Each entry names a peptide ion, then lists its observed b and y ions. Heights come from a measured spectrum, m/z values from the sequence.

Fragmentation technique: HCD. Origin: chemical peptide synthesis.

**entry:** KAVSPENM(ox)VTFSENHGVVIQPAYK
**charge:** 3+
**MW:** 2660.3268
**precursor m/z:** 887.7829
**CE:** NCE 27
Mass             rel. int. (%)    annotation
==================================================
147.113          28               y1
200.139          18               b2
242.150          9                b5(2+)
299.208          42               b3
310.176          32               y2
386.240          52               b4
478.266          100              y4
556.317          26               y10(2+)
606.325          18               y5
613.338          21               y11(2+)
719.409          31               y6
721.375          14               y13(2+)
818.477          44               y7
844.391          36               b15(2+)
872.902          24               b16(2+)
873.413          39               b8
917.545          13               y8
922.436          48               b17(2+)
971.970          35               b18(2+)
972.482          41               b9
974.567          62               y9
1028.512         39               b19(2+)
1073.530         12               b10
1090.028         10               y19(2+)
1092.541         75               b20(2+)
1111.626         10               y10
1138.554         80               y20(2+)
1176.586         32               b22(2+)
1231.605         18               y22(2+)
1258.118         17               b23(2+)
1267.123         13               y23(2+)
1550.716         13               b14
$$$$

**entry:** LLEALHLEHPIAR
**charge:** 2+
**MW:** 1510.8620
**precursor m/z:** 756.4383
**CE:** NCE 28
Mass             rel. int. (%)    annotation
==================================================
175.119          54               y1
227.175          54               b2
339.203          19               b6(2+)
356.218          22               b3
427.255          45               b4
456.293          59               y4
486.772          44               y8(2+)
540.339          11               b5
543.314          13               y9(2+)
578.833          30               y10(2+)
593.352          49               y5
643.354          55               y11(2+)
677.398          40               b6
722.394          60               y6
790.482          25               b7
835.478          79               y7
919.525          29               b8
972.537          100              y8
1056.584         20               b9
1085.621         28               y9
1156.659         13               y10
1285.701         26               y11
$$$$

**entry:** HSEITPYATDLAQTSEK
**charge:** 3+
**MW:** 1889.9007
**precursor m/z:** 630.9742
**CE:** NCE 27
Mass             rel. int. (%)    annotation
==================================================
147.113          10               y1
225.098          10               b2
276.155          10               y2
284.640          4                b5(2+)
333.166          41               b6(2+)
354.141          6                b3
363.187          11               y3
388.711          7                y7(2+)
414.698          16               b7(2+)
450.217          33               b8(2+)
464.235          25               y4
467.225          19               b4
496.748          11               y9(2+)
500.740          12               b9(2+)
532.267          5                y10(2+)
558.254          7                b10(2+)
568.273          82               b5
592.294          38               y5
614.796          7                b11(2+)
650.314          5                b12(2+)
662.325          20               y12(2+)
663.331          100              y6
665.325          8                b6
776.415          54               y7
828.389          55               b7
891.442          54               y8
899.426          39               b8
992.490          46               y9
1063.527         28               y10
1115.500         37               b10
1299.622         6                b12
$$$$